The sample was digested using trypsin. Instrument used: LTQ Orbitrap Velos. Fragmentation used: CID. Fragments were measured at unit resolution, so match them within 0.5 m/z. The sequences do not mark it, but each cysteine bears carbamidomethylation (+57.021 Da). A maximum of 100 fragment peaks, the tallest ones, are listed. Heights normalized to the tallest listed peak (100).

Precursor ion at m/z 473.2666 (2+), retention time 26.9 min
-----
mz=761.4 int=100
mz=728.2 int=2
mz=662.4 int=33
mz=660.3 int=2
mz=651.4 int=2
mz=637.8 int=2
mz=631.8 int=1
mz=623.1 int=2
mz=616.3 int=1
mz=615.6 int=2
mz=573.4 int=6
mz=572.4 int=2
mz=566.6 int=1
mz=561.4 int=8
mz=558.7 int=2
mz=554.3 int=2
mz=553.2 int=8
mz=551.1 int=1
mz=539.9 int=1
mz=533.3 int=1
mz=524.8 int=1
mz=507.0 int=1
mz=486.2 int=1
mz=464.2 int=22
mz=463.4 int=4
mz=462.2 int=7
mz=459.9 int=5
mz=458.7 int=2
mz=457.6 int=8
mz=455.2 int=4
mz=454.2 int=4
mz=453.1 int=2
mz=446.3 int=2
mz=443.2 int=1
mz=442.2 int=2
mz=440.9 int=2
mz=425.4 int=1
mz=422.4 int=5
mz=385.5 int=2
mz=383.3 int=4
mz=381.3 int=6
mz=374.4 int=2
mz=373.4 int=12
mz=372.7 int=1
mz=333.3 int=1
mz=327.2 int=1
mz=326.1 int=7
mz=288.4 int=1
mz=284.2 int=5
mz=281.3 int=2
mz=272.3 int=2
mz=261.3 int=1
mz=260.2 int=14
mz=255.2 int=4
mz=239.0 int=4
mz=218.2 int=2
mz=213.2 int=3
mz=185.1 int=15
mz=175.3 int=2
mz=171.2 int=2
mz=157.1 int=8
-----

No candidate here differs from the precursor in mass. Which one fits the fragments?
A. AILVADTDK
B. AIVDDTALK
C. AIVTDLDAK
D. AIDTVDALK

Option: C; peptide: AIVTDLDAK.

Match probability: 99%
What each peak is: a2 (157.1); b2 (185.1); y2 (218.2); b3 (284.2); y7²⁺ (381.3); precursor-H2O²⁺ (464.2); y5 (561.4); y6 (662.4); y7 (761.4)